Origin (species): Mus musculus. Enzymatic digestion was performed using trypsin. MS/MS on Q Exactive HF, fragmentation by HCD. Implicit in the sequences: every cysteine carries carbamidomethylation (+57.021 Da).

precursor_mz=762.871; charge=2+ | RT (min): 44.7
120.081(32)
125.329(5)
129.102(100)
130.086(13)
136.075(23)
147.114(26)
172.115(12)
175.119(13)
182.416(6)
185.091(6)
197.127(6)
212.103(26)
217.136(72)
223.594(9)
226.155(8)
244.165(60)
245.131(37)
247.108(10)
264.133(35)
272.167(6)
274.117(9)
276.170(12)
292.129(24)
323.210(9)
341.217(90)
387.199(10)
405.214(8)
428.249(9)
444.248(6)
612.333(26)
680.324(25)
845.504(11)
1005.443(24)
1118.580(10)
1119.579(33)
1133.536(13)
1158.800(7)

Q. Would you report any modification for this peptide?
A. Modifications to report: none.

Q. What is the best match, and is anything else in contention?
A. MLFKDDYPSSPPK
Certainty: very high, 99%

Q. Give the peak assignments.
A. 147.114 [y1 +K], 244.165 [y2 +P], 341.217 [y3 +P], 428.249 [y4 +S], 612.333 [y6 +PS], 1005.443 [y9 +DDY], 1133.536 [y10 +K], 245.131 [b2 +ML], 129.102 [y1-H2O], 130.086 [y1-NH3], 226.155 [y2-H2O], 323.210 [y3-H2O], 217.136 [a2], 185.091 [int(PS)], 276.170 [int(FK)], 120.081 [imm. F], 136.075 [imm. Y]

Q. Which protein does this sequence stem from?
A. SUMO-conjugating enzyme UBC9 (Ube2i, P63280), residues 62 to 74.

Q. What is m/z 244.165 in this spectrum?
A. The peak at m/z 244.165 is y2: the last 2 residues (PK), charge 1+.